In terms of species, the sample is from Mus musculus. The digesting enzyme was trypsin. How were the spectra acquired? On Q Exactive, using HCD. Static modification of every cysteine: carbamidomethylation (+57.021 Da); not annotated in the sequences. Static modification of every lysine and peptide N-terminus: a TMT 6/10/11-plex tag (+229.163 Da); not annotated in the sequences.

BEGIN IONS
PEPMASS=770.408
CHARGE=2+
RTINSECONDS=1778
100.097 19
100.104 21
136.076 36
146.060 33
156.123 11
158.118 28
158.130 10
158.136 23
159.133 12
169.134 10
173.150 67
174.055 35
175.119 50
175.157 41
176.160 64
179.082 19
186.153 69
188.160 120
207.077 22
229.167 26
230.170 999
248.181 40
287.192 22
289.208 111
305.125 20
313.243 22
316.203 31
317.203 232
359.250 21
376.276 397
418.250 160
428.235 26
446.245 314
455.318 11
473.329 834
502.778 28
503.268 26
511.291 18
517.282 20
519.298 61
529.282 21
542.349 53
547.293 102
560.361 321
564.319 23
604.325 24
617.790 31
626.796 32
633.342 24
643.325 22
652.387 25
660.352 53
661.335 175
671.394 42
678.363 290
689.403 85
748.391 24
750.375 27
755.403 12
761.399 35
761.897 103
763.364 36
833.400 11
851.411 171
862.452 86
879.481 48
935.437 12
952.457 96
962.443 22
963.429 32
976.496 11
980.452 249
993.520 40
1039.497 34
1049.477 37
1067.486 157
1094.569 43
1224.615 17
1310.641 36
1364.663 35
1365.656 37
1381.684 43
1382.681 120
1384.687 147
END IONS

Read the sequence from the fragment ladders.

At charge 2+, a precursor m/z of 770.408 gives a neutral mass of 1538.801 Da.

y series, C-terminal end first, starting from the mass of water plus a proton (19.018):
y1 376.276: +357.258 = K(+229.16)
y2 473.329: +97.053 = P
y3 560.361: +87.032 = S
y4 689.403: +129.042 = E
y5 879.481: +190.078 = W(+3.99)
y6 993.520: +114.039 = N
y7 1094.569: +101.049 = T
MH+ - last y ion: 445.24 = a gap that may be D + T, or E + S, after taking off the terminal +229.16 (this step gives no order)

We read the b series from the N-terminus, starting from a proton (1.007):
b1 317.203: +316.196 = S with the terminal +229.16
b2 446.245: +129.042 = E
b3 547.293: +101.048 = T
b4 661.335: +114.042 = N
b5 851.411: +190.076 = W(+3.99)
b6 980.452: +129.041 = E
b7 1067.486: +87.034 = S
Last b ion to whole peptide (MH+, less water): 454.31 = a gap that may be K(+229.16) + P (this step gives no order)

Peptide matched to the spectrum: SETNW[+3.9949]ESPK, computed mass 1538.798 Da.

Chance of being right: 0.90
Explained peaks: 376.276 y1 +K, 473.329 y2 +P, 560.361 y3 +S, 689.403 y4 +E, 879.481 y5 +W[+3.9949], 993.520 y6 +N, 1094.569 y7 +T, 317.203 b1 +S, 446.245 b2 +E, 547.293 b3 +T, 661.335 b4 +N, 851.411 b5 +W[+3.9949], 980.452 b6 +E, 1067.486 b7 +S, 359.250 y1-NH3, 455.318 y2-H2O, 542.349 y3-H2O, 671.394 y4-H2O, 862.452 y5-NH3, 976.496 y6-NH3, 428.235 b2-H2O, 529.282 b3-H2O, 643.325 b4-H2O, 833.400 b5-H2O, 962.443 b6-H2O, 963.429 b6-NH3, 1049.477 b7-H2O, 289.208 a1, 418.250 a2, 519.298 a3, 633.342 a4, 952.457 a6, 1039.497 a7, 761.399 precursor-H2O 2+, 761.897 precursor-NH3 2+, 305.125 int NW[+3.9949], 230.170 intact tag